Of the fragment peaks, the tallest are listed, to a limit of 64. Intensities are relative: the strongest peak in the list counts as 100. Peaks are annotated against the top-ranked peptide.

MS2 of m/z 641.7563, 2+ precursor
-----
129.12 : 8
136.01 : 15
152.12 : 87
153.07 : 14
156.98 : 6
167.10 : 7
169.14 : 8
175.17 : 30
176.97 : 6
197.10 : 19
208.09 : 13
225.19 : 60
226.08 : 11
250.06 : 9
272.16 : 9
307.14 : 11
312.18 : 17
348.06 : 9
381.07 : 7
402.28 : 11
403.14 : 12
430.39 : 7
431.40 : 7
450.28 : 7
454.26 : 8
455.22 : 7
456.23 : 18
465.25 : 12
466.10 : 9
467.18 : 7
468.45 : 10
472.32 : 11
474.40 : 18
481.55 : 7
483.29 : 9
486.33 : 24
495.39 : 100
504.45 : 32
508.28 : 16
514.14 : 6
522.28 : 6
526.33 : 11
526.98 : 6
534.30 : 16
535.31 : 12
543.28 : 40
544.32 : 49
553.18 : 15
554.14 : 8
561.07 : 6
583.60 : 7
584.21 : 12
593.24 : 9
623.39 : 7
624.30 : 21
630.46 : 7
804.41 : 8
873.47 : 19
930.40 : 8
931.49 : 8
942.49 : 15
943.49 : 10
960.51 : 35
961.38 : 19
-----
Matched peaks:
175.17,y1
543.28,y5
630.46,y6
804.41,y8
486.33,y9²⁺
225.19,b2
312.18,b3
526.33,y5-NH3
873.47,y9-H3PO4
960.51,y10-H3PO4
381.07,b4-H3PO4
197.10,a2
961.38,y10-H3PO4 13C
Proposed sequence: SHSS[Phospho]SSSPSPSR 65%; SHSSSS[Phospho]SPSPSR 15%; SHSSSSS[Phospho]PSPSR 10%; SHSSS[Phospho]SSPSPSR 5%
These differ only in where the modification sits.
Organism: Mus musculus | Neutral mass: 1281.498 Da

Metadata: Species sampled: Mus musculus. Instrument: Orbitrap Fusion Lumos. Fragment m/z values are accurate only to about 0.5.